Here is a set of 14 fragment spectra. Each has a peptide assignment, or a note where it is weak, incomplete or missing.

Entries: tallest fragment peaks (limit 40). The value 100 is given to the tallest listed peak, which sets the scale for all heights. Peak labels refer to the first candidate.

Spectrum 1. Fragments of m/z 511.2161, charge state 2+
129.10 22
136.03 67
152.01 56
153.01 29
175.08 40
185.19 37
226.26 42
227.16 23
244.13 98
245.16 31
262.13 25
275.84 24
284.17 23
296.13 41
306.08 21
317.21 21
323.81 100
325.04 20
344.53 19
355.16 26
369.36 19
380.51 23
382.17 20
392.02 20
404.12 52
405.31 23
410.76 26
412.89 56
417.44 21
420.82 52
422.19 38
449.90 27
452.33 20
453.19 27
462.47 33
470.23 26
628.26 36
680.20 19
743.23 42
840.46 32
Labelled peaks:
y2 +PK: 244.13
y4 +PE: 470.23
y6 +AS: 628.26
y7 +D: 743.23
y8 +P: 840.46
y8^2: 420.82
y1-18: 129.10
y3-18: 355.16
y4-17: 453.19
b3-98: 296.13
b7-98: 680.20
precursor-98^2: 462.47
Candidates, best first:
1. T[Phospho]PDASPEPK (0.99)
Modified residues: phosphorylation on T1 | Elemental formula: C40H65N10O19P | Precursor error: +1.1 ppm | Protein's organism: Mus musculus | Order taken from the database: A4-S5, P6-E7, P8-K9

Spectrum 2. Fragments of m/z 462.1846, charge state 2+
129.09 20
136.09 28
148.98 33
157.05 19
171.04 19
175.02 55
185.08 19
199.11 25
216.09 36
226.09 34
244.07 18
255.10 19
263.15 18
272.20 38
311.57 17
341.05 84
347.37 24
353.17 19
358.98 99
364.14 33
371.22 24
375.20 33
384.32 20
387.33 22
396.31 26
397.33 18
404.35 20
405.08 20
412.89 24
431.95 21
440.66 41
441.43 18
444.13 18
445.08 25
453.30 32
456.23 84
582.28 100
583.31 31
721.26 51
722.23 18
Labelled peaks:
y1 +R: 175.02
y2 +P: 272.20
y3 +S: 358.98
y4 +P: 456.23
y7^2 +EGS[Phospho]: 405.08
b2 +NE: 244.07
y1-18: 157.05
y2-17: 255.10
y5-98^2: 263.15
y6-98: 582.28
b2-18: 226.09
a2: 216.09
y6^2 or y3-18: 341.05
precursor-18^2: 453.30
y6-98 M+1: 583.31
Candidates, best first:
1. NEGS[Phospho]PSPR (0.98)
Modified residues: phosphorylation on S4 | Elemental formula: C33H55N12O17P | Precursor error: +0.1 ppm | Protein's organism: Mus musculus | Order taken from the database: G3-S4

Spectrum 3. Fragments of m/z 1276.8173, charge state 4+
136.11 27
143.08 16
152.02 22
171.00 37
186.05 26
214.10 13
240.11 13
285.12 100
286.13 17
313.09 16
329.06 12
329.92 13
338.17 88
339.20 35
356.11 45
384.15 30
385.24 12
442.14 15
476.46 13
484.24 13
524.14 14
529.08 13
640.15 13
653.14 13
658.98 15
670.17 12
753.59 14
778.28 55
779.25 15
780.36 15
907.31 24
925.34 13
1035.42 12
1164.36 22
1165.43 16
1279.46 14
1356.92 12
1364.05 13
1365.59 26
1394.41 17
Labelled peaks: -
Candidates, best first: no peptide assigned

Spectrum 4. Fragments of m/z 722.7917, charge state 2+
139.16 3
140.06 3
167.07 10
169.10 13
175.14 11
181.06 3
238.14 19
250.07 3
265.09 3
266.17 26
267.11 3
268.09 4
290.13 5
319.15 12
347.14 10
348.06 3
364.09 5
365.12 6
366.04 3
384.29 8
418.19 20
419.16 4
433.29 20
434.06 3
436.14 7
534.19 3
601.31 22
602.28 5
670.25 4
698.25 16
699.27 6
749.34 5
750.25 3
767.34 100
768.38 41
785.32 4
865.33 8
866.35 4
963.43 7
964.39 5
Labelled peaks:
y1 +R: 175.14
y2 +D: 290.13
y5 +PTL: 601.31
y7 +PS[Phospho]: 865.33
y7^2: 433.29
y6-98: 670.25
y7-98: 767.34
y7-98^2: 384.29
y9-98: 963.43
y5 M+1: 602.28
Candidates, best first:
1. ESS[Phospho]PVPS[Phospho]PTLDR (0.60)
2. ES[Phospho]SPVPS[Phospho]PTLDR (0.40)
Too few site-determining ions to place the modification firmly.
Protein's organism: Mus musculus

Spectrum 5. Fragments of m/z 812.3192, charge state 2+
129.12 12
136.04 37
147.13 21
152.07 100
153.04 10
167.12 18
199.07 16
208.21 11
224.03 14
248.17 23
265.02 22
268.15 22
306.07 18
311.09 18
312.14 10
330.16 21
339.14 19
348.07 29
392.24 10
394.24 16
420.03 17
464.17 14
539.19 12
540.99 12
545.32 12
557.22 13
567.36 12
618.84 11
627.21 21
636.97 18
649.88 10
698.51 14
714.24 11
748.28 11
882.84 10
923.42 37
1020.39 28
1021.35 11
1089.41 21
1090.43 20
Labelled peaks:
y1 +K: 147.13
y2 +T: 248.17
y4 +SE: 464.17
y5 +Y: 627.21
y8 +PQA: 923.42
y9 +S[Phospho]: 1090.43
b2 +S[Phospho]P: 265.02
y1-18: 129.12
y10-98: 1089.41
y10-98^2: 545.32
b2-98: 167.12
b3-98: 268.15
b3-18: 348.07
b4-98: 339.14
Imm-Y: 136.04
Candidates, best first:
1. S[Phospho]PTAPS[Phospho]PQAYSETK (0.98)
Modified residues: phosphorylation on S1 and phosphorylation on S6 | Elemental formula: C63H100N16O30P2 | Precursor error: -1.7 ppm | Protein's organism: Mus musculus | Order taken from the database: S1-P2, T3-P5, P7-A9, S11-E12

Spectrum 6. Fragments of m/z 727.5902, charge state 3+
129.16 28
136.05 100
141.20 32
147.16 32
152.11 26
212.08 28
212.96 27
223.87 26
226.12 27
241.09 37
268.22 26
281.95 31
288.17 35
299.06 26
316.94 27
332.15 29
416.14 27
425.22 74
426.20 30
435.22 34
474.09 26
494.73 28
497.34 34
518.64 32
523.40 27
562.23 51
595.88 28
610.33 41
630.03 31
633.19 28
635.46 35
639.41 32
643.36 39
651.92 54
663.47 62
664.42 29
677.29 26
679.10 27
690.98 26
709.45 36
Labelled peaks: -
Candidates, best first: no peptide assigned

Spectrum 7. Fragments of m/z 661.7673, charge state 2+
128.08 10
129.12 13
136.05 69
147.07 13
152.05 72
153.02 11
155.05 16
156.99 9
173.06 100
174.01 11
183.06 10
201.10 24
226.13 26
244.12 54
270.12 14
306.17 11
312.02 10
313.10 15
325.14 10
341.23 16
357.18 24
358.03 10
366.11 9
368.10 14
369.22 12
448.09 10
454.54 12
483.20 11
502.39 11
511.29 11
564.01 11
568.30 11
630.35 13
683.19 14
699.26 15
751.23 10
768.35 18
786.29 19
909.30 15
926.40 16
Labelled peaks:
y1 +K: 147.07
y2 +P: 244.12
y3 +L: 357.18
y6 +TGD: 630.35
b2 +TV: 201.10
b3 +S[Phospho]: 368.10
y1-18: 129.12
y2-18: 226.13
y5-18: 511.29
y7-98: 699.26
y8-98: 786.29
b2-18: 183.06
b3-98: 270.12
b4-98: 341.23
a2: 173.06
Candidates, best first:
1. TVS[Phospho]ASS[Phospho]TGDLPK (0.65)
2. TVS[Phospho]AS[Phospho]STGDLPK (0.15)
3. T[Phospho]VSASS[Phospho]TGDLPK (0.10)
4. TVS[Phospho]ASST[Phospho]GDLPK (0.05)
Too few site-determining ions to place the modification firmly.
Protein's organism: Mus musculus

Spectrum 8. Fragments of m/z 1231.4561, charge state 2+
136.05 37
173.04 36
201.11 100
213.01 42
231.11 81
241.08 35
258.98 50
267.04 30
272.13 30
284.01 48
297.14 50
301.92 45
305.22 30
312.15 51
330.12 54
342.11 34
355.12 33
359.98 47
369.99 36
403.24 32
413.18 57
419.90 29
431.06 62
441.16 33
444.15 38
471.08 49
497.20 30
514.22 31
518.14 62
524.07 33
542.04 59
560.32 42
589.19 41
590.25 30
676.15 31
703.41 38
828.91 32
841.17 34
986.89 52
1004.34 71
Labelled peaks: -
Candidates, best first: unassigned

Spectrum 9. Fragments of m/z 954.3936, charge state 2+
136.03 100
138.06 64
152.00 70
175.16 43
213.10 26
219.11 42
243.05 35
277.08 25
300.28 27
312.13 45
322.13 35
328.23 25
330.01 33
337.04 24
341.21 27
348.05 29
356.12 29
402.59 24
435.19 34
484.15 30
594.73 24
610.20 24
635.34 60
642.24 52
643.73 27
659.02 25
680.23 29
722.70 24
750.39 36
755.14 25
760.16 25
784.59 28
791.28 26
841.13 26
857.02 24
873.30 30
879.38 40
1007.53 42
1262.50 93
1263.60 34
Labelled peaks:
y1 +R: 175.16
y2 +F: 322.13
y3 +L: 435.19
y5 +TV: 635.34
y6 +D: 750.39
y7 +E: 879.38
y8 +Q: 1007.53
b2 +AM[Oxidation]: 219.11
b7-18: 610.20
Candidates, best first:
1. AM[Oxidation]GS[Phospho]GGAGSEQEDTVLFR (0.70)
2. AM[Oxidation]GSGGAGS[Phospho]EQEDTVLFR (0.30)
Too few site-determining ions to place the modification firmly.
Protein's organism: Mus musculus

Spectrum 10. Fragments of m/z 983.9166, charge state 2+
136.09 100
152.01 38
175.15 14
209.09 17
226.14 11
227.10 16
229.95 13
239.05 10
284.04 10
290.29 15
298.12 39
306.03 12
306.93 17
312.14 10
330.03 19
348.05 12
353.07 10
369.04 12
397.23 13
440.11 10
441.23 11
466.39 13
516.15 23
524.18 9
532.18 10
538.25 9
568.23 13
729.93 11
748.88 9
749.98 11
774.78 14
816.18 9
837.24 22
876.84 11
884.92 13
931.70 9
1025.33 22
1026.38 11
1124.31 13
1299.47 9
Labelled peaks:
y1 +R: 175.15
y2 +D: 290.29
y4 +PE: 516.15
y7 +SSF: 837.24
y10 +VTS: 1124.31
b3-18: 298.12
b4-18: 397.23
y9 or b10-18: 1025.33
Candidates, best first:
1. LDSVSS[Phospho]SSVTSSSFPEDR (0.20)
2. LDSVSSSS[Phospho]VTSSSFPEDR (0.20)
3. LDSVSSS[Phospho]SVTSSSFPEDR (0.15)
4. LDS[Phospho]VSSSSVTSSSFPEDR (0.15)
5. something unlisted (0.30)
Too few site-determining ions to place the modification firmly.

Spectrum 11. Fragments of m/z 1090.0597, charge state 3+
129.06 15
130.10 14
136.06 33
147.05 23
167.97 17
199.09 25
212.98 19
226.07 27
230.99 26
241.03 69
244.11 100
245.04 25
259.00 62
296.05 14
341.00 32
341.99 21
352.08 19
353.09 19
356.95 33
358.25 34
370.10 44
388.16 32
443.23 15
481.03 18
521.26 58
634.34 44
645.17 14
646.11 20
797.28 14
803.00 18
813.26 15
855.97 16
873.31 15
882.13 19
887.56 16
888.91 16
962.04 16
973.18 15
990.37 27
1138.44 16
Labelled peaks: -
Candidates, best first: unidentified

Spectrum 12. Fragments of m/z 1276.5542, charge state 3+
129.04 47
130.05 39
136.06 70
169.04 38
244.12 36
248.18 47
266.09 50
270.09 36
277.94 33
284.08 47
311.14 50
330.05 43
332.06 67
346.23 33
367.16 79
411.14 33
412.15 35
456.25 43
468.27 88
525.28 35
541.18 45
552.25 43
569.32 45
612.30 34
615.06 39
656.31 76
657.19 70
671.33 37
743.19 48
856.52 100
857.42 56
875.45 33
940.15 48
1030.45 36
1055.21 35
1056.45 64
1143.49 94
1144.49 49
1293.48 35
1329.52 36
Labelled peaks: -
Candidates, best first: unknown

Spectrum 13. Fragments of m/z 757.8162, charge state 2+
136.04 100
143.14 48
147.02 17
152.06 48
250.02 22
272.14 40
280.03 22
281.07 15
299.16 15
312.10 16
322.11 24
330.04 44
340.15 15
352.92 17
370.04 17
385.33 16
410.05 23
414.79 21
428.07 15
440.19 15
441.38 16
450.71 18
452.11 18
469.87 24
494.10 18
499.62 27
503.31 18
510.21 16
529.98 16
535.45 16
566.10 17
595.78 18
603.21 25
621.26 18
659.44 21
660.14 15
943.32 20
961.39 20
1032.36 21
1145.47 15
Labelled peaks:
y1 +K: 147.02
y5: 621.26
b2 +AA: 143.14
b3 +E: 272.14
b4 +L: 385.33
y5-18: 603.21
y8-98: 961.39
y9-98: 1032.36
y10-98: 1145.47
Candidates, best first:
1. AAELAET[Phospho]QSEEEK (0.65)
2. AAELAETQS[Phospho]EEEK (0.30)
Too few site-determining ions to place the modification firmly.
Protein's organism: Mus musculus

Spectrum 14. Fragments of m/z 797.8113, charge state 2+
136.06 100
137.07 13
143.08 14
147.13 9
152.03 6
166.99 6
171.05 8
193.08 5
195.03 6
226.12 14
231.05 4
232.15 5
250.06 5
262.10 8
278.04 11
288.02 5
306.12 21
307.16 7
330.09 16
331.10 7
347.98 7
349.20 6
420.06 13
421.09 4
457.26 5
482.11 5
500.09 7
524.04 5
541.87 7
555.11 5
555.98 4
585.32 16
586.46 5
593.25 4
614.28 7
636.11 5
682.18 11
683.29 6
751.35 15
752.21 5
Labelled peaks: -
Candidates, best first: unidentified

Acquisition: Organism of origin: Mus musculus. Instrument of acquisition: Orbitrap Fusion Lumos. Low-resolution MS/MS; allow 0.5 m/z on fragment masses.